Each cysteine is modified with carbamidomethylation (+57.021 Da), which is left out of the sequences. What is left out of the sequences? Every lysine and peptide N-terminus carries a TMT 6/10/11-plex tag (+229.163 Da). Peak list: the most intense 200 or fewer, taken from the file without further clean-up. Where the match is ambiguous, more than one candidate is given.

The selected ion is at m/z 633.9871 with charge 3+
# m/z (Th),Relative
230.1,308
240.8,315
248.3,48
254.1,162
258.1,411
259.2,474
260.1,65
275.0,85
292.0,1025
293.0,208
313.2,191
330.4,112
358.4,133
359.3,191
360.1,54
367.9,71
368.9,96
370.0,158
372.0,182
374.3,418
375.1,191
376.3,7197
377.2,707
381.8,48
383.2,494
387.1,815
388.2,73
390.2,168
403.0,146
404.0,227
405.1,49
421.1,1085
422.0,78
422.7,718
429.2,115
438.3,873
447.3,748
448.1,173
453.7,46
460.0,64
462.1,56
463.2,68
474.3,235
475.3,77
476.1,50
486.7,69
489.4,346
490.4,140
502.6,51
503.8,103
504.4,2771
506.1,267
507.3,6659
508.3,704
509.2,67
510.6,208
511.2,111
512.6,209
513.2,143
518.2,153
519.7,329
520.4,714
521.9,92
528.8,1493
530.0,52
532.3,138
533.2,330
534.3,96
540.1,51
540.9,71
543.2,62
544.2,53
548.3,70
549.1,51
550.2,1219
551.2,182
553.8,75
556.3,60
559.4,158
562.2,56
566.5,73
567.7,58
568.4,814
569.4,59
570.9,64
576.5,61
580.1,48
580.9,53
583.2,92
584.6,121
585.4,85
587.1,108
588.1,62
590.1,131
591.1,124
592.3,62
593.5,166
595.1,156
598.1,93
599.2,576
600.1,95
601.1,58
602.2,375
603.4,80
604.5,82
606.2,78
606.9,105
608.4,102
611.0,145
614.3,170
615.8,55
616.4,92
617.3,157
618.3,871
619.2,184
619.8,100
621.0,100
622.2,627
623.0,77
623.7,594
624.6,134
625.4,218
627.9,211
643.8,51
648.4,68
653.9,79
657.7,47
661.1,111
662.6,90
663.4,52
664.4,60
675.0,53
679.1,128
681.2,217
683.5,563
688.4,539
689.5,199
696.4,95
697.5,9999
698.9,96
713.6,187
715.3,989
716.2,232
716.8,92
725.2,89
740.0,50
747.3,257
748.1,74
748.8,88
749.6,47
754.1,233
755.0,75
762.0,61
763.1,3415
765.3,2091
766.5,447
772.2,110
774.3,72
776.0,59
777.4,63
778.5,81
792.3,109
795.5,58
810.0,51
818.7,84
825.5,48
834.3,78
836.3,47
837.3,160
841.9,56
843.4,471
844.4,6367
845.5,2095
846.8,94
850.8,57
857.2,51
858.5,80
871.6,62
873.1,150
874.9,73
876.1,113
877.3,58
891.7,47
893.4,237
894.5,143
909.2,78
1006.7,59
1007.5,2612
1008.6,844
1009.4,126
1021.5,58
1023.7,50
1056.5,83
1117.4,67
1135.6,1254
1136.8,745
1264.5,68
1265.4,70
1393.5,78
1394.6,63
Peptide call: EDQLEYQEEMK, near certain, 99%
Modified residues: only the fixed ones | Theoretical neutral mass: 1898.9337 Da | Error: +3.0 ppm | Intensity explained: 69% | Backbone bonds with an ion: 8 of 10 | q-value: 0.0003 | Source protein: Dedicator of cytokinesis protein 9 (DOCK9, Q9BZ29) | Position in protein: 2040-2050 | Protein's organism: Homo sapiens | Neutral mass: 1898.939 Da
Peak identities: 376.3 [y1] | 377.2 [y1 13C] | 383.2 [y4²⁺] | 422.7 [b5²⁺] | 438.3 [y5-H2O²⁺] | 447.3 [y5²⁺] | 474.3 [b2] | 475.3 [b2 13C] | 504.4 [b6²⁺] | 507.3 [y2] | 508.3 [y2 13C] | 528.8 [y6²⁺] | 568.4 [b7²⁺] | 602.2 [b3] | 603.4 [b3 13C] | 618.3 [y3-H2O] | 619.2 [y3-H2O 13C] | 688.4 [b9-H2O²⁺] | 697.5 [b9²⁺] | 715.3 [b4] | 716.2 [b4 13C] | 747.3 [y4-H2O] | 748.1 [y4-H2O 13C] | 763.1 [b10²⁺] | 765.3 [y4] | 766.5 [y4 13C] | 844.4 [b5] | 845.5 [b5 13C] | 893.4 [y5] | 894.5 [y5 13C] | 1007.5 [b6] | 1008.6 [b6 13C] | 1135.6 [b7] | 1136.8 [b7 13C]

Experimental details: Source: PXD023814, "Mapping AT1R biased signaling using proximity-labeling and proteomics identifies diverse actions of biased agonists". The sample originates from Homo sapiens. Sample conditions: material: cells (streptavidin-enriched proximity-labeled proteins); genotype: doxycycline-inducible AT1R-APEX overexpression; extract: biotin-streptavidin enrichment; method: TMT multiplexed labeling, Orbitrap. enzyme=trypsin. Fragmentation mode: CID. MS2 resolution: low (0.5 m/z tolerance).